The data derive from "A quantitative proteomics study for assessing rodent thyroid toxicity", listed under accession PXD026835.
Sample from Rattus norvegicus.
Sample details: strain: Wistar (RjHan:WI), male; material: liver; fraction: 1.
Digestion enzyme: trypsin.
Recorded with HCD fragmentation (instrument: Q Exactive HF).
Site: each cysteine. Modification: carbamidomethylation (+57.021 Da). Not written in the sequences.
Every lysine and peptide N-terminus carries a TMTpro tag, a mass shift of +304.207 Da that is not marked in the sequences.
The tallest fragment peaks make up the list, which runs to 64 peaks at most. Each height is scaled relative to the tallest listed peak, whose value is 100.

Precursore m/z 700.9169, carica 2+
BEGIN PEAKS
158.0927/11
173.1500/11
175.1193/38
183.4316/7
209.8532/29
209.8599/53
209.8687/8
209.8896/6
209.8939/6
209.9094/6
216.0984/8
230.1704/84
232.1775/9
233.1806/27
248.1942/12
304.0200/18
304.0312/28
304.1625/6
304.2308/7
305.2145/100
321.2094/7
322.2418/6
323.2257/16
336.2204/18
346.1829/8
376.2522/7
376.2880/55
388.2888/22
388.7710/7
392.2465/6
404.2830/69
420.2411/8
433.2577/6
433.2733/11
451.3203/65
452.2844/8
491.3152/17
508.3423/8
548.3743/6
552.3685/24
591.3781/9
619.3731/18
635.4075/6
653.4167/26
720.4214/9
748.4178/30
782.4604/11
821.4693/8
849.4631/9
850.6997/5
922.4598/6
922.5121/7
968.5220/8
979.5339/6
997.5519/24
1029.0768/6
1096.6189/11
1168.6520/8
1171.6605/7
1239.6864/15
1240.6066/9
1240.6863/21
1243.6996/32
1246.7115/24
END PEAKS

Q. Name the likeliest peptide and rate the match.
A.
  VSQETTK (confidence 0.99)

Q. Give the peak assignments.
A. 305.21 is tag ion | 376.29 is a1 | 404.28 is b1 | 451.32 is y1 | 491.32 is b2 | 552.37 is y2 | 591.38 is a3 | 619.37 is b3 | 635.41 is y3-18 | 653.42 is y3 | 720.42 is a4 | 748.42 is b4 | 782.46 is y4 | 821.47 is a5 | 849.46 is b5 | 979.53 is y6-18 | 997.55 is y6

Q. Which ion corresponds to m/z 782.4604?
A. m/z 782.4604 is due to y4, that is, the last 4 residues (ETTK), charge 1+.